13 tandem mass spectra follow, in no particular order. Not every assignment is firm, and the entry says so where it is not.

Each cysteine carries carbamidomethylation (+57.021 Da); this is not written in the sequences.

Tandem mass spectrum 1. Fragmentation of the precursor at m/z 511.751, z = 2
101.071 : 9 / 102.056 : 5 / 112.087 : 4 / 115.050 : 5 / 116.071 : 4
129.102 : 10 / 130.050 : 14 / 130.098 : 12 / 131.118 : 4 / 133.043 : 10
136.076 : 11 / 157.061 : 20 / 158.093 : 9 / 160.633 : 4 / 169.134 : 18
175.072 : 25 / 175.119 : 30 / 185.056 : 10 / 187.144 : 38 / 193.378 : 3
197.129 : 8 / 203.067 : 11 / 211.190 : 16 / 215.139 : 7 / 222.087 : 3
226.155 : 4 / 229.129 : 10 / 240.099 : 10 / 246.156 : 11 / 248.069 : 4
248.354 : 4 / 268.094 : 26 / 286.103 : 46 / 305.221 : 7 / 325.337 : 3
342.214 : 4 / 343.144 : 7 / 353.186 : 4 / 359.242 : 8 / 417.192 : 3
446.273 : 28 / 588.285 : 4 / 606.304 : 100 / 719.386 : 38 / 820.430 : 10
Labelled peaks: 175.119 [y1 +R]; 246.156 [y2 +A]; 359.242 [y3 +L]; 446.273 [y4 +S]; 606.304 [y5 +C]; 719.386 [y6 +I]; 820.430 [y7 +T]; 203.067 [b2 +DS]; 158.093 [y1-NH3]; 229.129 [y2-NH3]; 342.214 [y3-NH3]; 588.285 [y5-H2O]; 185.056 [b2-H2O]; 286.103 [b3-H2O]; 175.072 [a2]; 187.144 [int. TI-CO]; 197.129 [int. TI-H2O]; 215.139 [int. TI]; 248.069 [int. CS]; 112.087 [imm R-NH3]; 133.043 [imm C(cam)]
Assignment: DSTICSLAR
Certainty: 99%

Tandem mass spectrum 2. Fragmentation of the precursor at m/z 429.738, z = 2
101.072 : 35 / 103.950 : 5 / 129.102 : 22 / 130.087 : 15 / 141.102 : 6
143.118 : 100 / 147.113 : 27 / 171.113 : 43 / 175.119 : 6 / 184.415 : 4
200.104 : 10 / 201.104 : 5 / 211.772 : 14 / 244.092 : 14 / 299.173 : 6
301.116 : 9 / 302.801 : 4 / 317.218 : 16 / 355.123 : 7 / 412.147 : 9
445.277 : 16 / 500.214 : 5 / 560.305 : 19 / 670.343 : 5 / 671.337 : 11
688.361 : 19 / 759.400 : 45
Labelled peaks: 147.113 [y1 +K]; 317.218 [y3 +GI]; 445.277 [y4 +Q]; 560.305 [y5 +D]; 688.361 [y6 +Q]; 759.400 [y7 +A]; 171.113 [b2 +VA]; 299.173 [b3 +Q]; 129.102 [y1-H2O]; 130.087 [y1-NH3]; 671.337 [y6-NH3]; 143.118 [a2]; 200.104 [int. AQ]; 244.092 [int. QD]; 301.116 [int. DQG]; 101.072 [imm Q]
Assignment: VAQDQGIK
Certainty: 99%

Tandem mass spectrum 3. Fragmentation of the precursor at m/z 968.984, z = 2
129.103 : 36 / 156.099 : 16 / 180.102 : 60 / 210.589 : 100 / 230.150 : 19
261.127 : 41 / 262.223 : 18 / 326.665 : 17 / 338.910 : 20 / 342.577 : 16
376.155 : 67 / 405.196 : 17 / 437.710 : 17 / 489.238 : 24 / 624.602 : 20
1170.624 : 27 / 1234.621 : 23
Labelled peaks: 1234.621 [y11]; 261.127 [b2 +LM(ox)]; 376.155 [b3 +D]; 489.238 [b4 +I]; 129.103 [y1-H2O]; 230.150 [y2-CH4SO]
Assignment: LM(ox)DIVDPTDKTVDALM(ox)K
Certainty: 90%

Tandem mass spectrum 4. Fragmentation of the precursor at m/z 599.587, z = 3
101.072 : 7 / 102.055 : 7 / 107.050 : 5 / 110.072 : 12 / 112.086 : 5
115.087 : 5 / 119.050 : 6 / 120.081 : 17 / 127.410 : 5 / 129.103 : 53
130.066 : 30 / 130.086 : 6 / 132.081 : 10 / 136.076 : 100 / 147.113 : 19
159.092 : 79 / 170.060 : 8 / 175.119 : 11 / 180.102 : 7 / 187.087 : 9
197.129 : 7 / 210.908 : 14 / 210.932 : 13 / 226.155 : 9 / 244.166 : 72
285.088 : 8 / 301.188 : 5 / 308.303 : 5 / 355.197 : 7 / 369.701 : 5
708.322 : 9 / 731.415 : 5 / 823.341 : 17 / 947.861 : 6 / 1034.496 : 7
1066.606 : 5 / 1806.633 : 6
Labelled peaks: 147.113 [y1 +K]; 244.166 [y2 +P]; 708.322 [y6]; 823.341 [y7 +D]; 129.103 [y1-H2O]; 130.086 [y1-NH3]; 226.155 [y2-H2O]; 355.197 [y3-H2O]; 102.055 [imm E]; 136.076 [imm Y]; 159.092 [imm W]
Assignment: YKEM(ox)GYWDGDYEPK
Certainty: 90%

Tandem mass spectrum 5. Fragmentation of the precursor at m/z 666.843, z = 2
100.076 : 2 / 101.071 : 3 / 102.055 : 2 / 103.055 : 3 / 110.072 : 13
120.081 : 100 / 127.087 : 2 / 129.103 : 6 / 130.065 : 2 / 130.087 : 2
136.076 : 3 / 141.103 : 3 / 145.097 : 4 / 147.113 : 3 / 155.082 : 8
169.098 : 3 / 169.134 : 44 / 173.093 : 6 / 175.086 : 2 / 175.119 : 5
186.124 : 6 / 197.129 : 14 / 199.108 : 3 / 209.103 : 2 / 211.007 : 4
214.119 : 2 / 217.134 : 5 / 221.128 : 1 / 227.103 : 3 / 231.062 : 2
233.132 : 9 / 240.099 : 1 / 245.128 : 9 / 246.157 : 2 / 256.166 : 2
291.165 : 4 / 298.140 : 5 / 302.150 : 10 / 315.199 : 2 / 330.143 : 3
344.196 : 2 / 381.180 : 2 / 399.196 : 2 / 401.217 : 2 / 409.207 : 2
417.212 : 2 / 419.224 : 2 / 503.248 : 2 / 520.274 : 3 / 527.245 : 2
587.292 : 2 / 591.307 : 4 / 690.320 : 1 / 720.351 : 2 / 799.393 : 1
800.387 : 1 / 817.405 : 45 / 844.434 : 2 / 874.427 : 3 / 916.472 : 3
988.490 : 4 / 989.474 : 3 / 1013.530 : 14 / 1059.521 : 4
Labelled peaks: 147.113 [y1 +K]; 291.165 [y3 +SG]; 419.224 [y4 +Q]; 520.274 [y5 +T]; 591.307 [y6 +A]; 720.351 [y7 +E]; 817.405 [y8 +P]; 409.207 [y8(2+)]; 916.472 [y9 +V]; 1013.530 [y10 +P]; 173.093 [b2 +AT]; 417.212 [b4 +FP]; 129.103 [y1-H2O]; 130.087 [y1-NH3]; 186.124 [y2-H2O]; 401.217 [y4-H2O]; 503.248 [y5-NH3]; 799.393 [y8-H2O]; 800.387 [y8-NH3]; 155.082 [b2-H2O]; 302.150 [b3-H2O]; 399.196 [b4-H2O]; 145.097 [a2]; 169.134 [int. PV-CO]; 197.129 [int. PV]; 199.108 [int. PE-CO]; 217.134 [int. FP-CO]; 227.103 [int. PE]; 245.128 [int. FP]; 298.140 [int. PEA]; 344.196 [int. FPV]; 527.245 [int. PEATQ]; 101.071 [imm Q]; 102.055 [imm E]; 120.081 [imm F]
Assignment: ATFPVPEATQSGK
Certainty: 99%

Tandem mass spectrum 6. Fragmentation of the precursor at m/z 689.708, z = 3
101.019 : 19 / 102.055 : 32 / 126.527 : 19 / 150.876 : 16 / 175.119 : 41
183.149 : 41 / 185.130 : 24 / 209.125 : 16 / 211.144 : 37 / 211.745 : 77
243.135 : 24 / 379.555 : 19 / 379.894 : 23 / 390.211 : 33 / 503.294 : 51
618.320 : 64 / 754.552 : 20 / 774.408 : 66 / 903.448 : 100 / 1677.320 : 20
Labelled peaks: 175.119 [y1 +R]; 390.211 [y4 +SGA]; 503.294 [y5 +L]; 618.320 [y6 +D]; 774.408 [y8 +GV]; 903.448 [y9 +E]; 185.130 [b2 +LA]; 183.149 [int. PL-CO]; 211.144 [int. PL]; 243.135 [int. LE]; 102.055 [imm E]
Assignment: LAAEQAVASPLLEGVDLSGAR
Certainty: 90%

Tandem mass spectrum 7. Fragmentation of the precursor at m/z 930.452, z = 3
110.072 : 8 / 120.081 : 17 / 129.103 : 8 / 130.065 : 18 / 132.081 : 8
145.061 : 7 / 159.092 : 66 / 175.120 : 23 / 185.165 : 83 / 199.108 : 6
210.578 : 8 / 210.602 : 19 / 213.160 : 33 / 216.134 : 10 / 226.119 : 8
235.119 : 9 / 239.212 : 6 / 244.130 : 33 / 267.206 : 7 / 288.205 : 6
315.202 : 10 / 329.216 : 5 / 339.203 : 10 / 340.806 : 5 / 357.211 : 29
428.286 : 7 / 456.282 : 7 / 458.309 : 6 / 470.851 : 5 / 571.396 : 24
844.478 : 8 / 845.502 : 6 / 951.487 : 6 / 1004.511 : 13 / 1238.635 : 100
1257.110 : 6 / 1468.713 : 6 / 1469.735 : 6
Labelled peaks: 175.120 [y1 +R]; 288.205 [y2 +L]; 458.309 [y4 +GI]; 571.396 [y5 +L]; 844.478 [y8 +GTD]; 1004.511 [y9 +C]; 1238.635 [y11 +PH]; 1468.713 [y13 +TE]; 213.160 [b2 +LV]; 357.211 [b4 +SG]; 456.282 [b5 +V]; 339.203 [b4-H2O]; 185.165 [a2]; 329.216 [a4]; 428.286 [a5]; 145.061 [int. SG]; 226.119 [int. VSG-H2O]; 235.119 [int. PH]; 244.130 [int. VSG]; 110.072 [imm H]; 159.092 [imm W]
Assignment: LVSGVWTGTM(ox)CLTEPHCGTDLGILR
Certainty: 90%

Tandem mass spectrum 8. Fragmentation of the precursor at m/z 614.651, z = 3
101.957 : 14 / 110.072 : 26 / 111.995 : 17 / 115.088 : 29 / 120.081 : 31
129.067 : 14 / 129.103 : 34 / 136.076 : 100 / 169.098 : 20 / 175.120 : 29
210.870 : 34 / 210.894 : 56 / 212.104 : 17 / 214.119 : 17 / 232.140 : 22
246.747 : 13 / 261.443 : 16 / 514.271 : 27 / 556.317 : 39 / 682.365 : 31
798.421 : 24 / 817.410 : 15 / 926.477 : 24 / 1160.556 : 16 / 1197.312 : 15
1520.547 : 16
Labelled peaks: 175.120 [y1 +R]; 232.140 [y2 +G]; 556.317 [y5 +PNL]; 798.421 [y8 +GNA]; 926.477 [y10 +GA]; 514.271 [b4]; 682.365 [b6 +PA]; 129.067 [int. AG]; 169.098 [int. PA]; 212.104 [int. PN]; 136.076 [imm Y]
Assignment: RTQQPAYAGAGNAPNLGR
Certainty: 90%

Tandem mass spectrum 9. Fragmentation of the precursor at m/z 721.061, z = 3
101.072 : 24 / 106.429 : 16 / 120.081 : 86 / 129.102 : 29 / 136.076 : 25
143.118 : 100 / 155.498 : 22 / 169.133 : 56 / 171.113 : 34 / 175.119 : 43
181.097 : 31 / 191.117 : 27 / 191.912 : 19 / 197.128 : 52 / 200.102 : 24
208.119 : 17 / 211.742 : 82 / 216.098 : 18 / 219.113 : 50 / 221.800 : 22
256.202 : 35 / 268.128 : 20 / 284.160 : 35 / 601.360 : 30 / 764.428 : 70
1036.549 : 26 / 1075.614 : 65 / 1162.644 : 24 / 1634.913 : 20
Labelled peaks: 175.119 [y1 +R]; 601.360 [y5]; 764.428 [y6 +Y]; 1075.614 [y9 +PTL]; 1162.644 [y10 +S]; 219.113 [b2 +FA]; 191.117 [a2]; 200.102 [int. AGA]; 284.160 [int. PVS]; 120.081 [imm F]; 136.076 [imm Y]
Assignment: FAVTNAGAAPVSPTLYLELAR
Certainty: 90%

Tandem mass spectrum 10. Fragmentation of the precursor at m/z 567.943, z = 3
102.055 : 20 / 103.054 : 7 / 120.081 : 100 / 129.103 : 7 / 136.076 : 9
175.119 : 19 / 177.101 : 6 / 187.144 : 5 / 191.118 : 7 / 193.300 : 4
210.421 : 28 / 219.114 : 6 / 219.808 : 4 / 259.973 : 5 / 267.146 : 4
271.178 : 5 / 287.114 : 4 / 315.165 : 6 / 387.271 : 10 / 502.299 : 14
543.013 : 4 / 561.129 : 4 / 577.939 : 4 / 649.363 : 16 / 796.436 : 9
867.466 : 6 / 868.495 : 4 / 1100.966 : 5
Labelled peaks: 175.119 [y1 +R]; 387.271 [y3 +VI]; 502.299 [y4 +D]; 649.363 [y5 +F]; 796.436 [y6 +F]; 867.466 [y7 +A]; 271.178 [y2-NH3]; 102.055 [a1]; 191.118 [int. AF-CO]; 219.114 [int. AF]; 120.081 [imm F]
Assignment: ESKDM(ox)VEAFFDVIR
Certainty: 90%

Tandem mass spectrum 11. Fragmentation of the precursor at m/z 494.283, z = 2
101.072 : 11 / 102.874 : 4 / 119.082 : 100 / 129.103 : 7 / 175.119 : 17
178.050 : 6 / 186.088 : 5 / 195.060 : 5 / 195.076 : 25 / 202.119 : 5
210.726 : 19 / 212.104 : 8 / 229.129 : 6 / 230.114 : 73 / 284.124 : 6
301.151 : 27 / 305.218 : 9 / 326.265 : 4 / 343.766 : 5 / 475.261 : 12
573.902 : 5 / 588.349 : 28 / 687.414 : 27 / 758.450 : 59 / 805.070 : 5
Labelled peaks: 175.119 [y1 +R]; 475.261 [y4 +TQA]; 588.349 [y5 +I]; 687.414 [y6 +V]; 758.450 [y7 +A]; 230.114 [b2 +TQ]; 301.151 [b3 +A]; 229.129 [y2-NH3]; 212.104 [b2-H2O]; 284.124 [b3-NH3]; 202.119 [a2]; 101.072 [imm Q]
Assignment: TQAVITQAR
Certainty: 99%

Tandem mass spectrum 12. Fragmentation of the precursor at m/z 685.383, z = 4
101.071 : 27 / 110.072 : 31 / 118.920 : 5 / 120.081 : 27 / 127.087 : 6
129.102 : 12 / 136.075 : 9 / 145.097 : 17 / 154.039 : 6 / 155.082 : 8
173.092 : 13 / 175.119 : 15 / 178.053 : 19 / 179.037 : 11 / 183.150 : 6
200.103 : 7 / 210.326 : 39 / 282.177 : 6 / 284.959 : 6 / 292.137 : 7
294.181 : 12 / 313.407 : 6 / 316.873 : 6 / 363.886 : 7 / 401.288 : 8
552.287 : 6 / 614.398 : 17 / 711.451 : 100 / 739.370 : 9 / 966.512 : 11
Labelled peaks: 175.119 [y1 +R]; 401.288 [y3 +LI]; 614.398 [y6 +GGV]; 711.451 [y7 +P]; 739.370 [b7]; 127.087 [int. PG-CO]; 145.097 [int. TA-CO]; 155.082 [int. PG]; 173.092 [int. TA]; 200.103 [int. AQ]; 101.071 [imm Q]; 110.072 [imm H]; 120.081 [imm F]
Assignment: DARPADLVQPGHIFPLTAQPGGVLIR
Certainty: 60%

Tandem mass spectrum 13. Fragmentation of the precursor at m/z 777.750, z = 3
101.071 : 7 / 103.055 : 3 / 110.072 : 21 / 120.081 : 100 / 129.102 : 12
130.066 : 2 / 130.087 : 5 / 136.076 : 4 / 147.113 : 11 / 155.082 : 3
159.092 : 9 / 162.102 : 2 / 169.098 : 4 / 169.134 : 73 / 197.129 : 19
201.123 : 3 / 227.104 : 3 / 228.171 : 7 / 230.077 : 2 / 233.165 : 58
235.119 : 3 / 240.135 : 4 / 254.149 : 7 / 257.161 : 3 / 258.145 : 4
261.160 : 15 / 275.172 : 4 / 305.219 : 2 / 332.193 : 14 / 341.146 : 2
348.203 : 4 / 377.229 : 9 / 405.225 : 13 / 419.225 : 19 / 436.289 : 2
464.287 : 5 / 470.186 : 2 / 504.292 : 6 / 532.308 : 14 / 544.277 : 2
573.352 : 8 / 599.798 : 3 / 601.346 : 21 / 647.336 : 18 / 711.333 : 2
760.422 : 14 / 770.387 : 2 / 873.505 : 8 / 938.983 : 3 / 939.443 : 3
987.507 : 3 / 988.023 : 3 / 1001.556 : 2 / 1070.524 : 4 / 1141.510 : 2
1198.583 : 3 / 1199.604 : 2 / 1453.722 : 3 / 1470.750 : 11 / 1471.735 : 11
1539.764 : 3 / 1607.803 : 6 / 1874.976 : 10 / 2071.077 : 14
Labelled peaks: 147.113 [y1 +K]; 275.172 [y2 +Q]; 332.193 [y3 +G]; 419.225 [y4 +S]; 532.308 [y5 +I]; 647.336 [y6 +D]; 760.422 [y7 +I]; 873.505 [y8 +L]; 1001.556 [y9 +Q]; 1470.750 [y13]; 1607.803 [y14 +H]; 1874.976 [y17 +GPL]; 2071.077 [y19 +PV]; 261.160 [b2 +FL]; 129.102 [y1-H2O]; 130.087 [y1-NH3]; 257.161 [y2-H2O]; 258.145 [y2-NH3]; 1453.722 [y13-NH3]; 233.165 [a2]; 155.082 [int. GP]; 169.134 [int. PV-CO]; 197.129 [int. PV]; 201.123 [int. IS]; 227.104 [int. PE]; 235.119 [int. HP]; 254.149 [int. PVG]; 341.146 [int. PEN]; 348.203 [int. PLH]; 405.225 [int. GPLH]; 464.287 [int. PVGPL]; 470.186 [int. PENE]; 601.346 [int. PVGPLH]; 711.333 [int. PENEQL]; 101.071 [imm Q]; 110.072 [imm H]; 120.081 [imm F]
Assignment: FLPVGPLHPENEQLIDISGQK
Certainty: 99%

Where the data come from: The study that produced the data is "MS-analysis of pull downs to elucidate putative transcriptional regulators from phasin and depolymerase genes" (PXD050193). This sample is of Cupriavidus necator H16 origin. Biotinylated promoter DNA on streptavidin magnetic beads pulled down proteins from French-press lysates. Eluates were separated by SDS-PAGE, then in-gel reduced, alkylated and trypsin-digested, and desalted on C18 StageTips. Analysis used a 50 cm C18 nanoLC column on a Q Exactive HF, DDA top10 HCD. Cleavage enzyme: trypsin. Mass spectrometer used: Q Exactive HF. Fragment m/z values are singly charged equivalents where a charge could be assigned, and as recorded otherwise.